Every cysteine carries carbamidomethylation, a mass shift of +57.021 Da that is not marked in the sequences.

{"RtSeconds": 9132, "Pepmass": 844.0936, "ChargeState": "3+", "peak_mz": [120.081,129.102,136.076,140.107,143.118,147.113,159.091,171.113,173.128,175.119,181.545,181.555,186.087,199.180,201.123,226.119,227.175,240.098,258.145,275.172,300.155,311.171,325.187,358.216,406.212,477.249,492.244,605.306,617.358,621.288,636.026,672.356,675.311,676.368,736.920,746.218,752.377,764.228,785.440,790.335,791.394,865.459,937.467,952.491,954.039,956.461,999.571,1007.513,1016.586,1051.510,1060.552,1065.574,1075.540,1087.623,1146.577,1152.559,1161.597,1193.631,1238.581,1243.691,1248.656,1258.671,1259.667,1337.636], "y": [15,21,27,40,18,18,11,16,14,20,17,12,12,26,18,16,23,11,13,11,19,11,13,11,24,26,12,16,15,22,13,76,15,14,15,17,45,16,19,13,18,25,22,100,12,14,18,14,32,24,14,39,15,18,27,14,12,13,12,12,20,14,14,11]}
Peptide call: AVTGYK(+56.03)DPYTGQQISLFQAMQK
Certainty: strong, 90%
PTMs: propionylation on K6
Formula: C114H176N28O35S
Mass error: +0.6 ppm
Neutral mass: 2529.259 Da
Stretches of unproven order: A1-V2, T3-Y5, P8-Y9, G11-Q12
Peaks accounted for:
- imm F, 120.08
- y1-H2O, 129.10
- imm Y, 136.08
- a2, 143.12
- y1, 147.11
- b2, 171.11
- y2-NH3, 258.15
- y2, 275.17
- b4-H2O, 311.17
- y3, 406.21
- y4, 477.25
- b5, 492.24
- y5, 605.31
- internal PYTGQQ, 675.31
- b6, 676.37
- y6, 752.38
- b7, 791.39
- y7, 865.46
- y8, 952.49
- b9, 1051.51
- y9, 1065.57
- b10, 1152.56
- y10, 1193.63
- b12, 1337.64

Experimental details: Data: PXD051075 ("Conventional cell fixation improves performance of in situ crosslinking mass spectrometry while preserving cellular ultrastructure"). Species listed for the study: Escherichia coli and Homo sapiens. Cleaved with trypsin. Fragmentation by HCD; spectra measured on Orbitrap Eclipse.